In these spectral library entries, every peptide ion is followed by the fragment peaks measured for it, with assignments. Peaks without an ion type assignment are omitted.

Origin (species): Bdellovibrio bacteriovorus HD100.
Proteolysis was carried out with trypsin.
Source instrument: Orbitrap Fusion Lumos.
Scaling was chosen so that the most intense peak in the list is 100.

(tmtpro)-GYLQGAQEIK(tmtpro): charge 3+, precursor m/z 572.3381
[305.214, 18][whole tag] [362.237, 9][b1] [451.320, 100][y1] [525.300, 51][b2] [564.405, 34][y2] [610.390, 11][a3]
[638.385, 29][b3] [693.446, 20][y3] [804.483, 10][y4-17] [823.463, 22][b5] [894.499, 11][b6]
ID confidence: 0.99

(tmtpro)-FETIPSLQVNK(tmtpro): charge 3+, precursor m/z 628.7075
[167.081, 13][int. PS-18] [185.092, 17][int. PS] [200.139, 5][int. QV-28] [228.133, 4][int. QV] [242.150, 9][int. LQ] [280.165, 13][int. IPS-18]
[298.177, 10][int. IPS] [305.214, 16][whole tag] [329.182, 4][int. SLQ] [426.235, 29][int. PSLQ] [451.320, 50][y1] [452.283, 13][b1]
[525.301, 12][int. PSLQV] [545.329, 6][y7(2+)] [548.338, 10][y2-17] [565.363, 100][y2] [581.324, 27][b2] [654.379, 12][a3]
[664.362, 31][b3-18] [664.432, 44][y3] [682.372, 95][b3] [767.465, 18][a4] [774.483, 5][y4-18] [775.466, 15][y4-17]
[777.444, 20][b4-18] [792.490, 10][y4] [795.457, 99][b4] [961.527, 19][b6-18] [979.538, 15][b6] [992.605, 5][y6]
[1089.662, 5][y7] [1092.630, 8][b7]
ID confidence: 0.99

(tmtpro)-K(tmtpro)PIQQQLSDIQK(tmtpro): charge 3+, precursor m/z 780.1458
[305.213, 25][whole tag] [339.202, 8][int. PIQ] [369.261, 51][b1(2+)] [451.319, 79][y1] [467.259, 6][int. PIQQ] [474.329, 29][b3(2+)]
[538.358, 47][b4(2+)] [562.351, 22][y2-17] [579.377, 84][y2] [602.387, 64][b5(2+)] [666.417, 95][b6(2+)] [692.461, 61][y3]
[722.959, 41][b7(2+)] [737.515, 100][b1] [774.472, 26][precursor-17(3+)] [774.805, 41][precursor-17(3+) 13C] [807.488, 39][y4] [815.474, 13][b9-17(2+)]
[823.988, 64][b9(2+)] [880.532, 10][b10(2+)] [881.030, 14][b10(2+) 13C] [894.519, 89][y5] [947.652, 15][b3] [1007.604, 38][y6]
[1118.638, 8][y7-17] [1135.660, 14][y7] [1203.765, 9][b5] [1246.693, 8][y8-17] [1263.714, 12][y8] [1331.828, 6][b6]
[1391.777, 8][y9] [1601.914, 29][y11] [1602.920, 37][y11 13C] [1646.983, 7][b9]
ID confidence: 0.99

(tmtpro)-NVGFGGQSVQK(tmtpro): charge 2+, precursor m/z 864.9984
[305.214, 39][whole tag] [391.263, 12][a1] [419.257, 100][b1] [451.320, 73][y1] [490.331, 32][a2] [518.325, 60][b2]
[561.369, 7][y2-18] [562.355, 13][y2-17] [575.348, 41][b3] [579.378, 67][y2] [678.443, 23][y3] [694.419, 22][a4]
[722.415, 43][b4] [765.478, 35][y4] [779.433, 24][b5] [836.454, 20][b6] [856.492, 27][precursor-17(2+)] [950.558, 17][y6]
[964.513, 28][b7] [1007.574, 31][y7] [1008.579, 33][y7 13C] [1051.543, 41][b8] [1132.608, 8][b9-18] [1150.611, 35][b9]
[1151.615, 37][b9 13C] [1154.649, 12][y8] [1211.664, 26][y9] [1278.678, 9][b10] [1310.739, 13][y10]
ID confidence: 0.99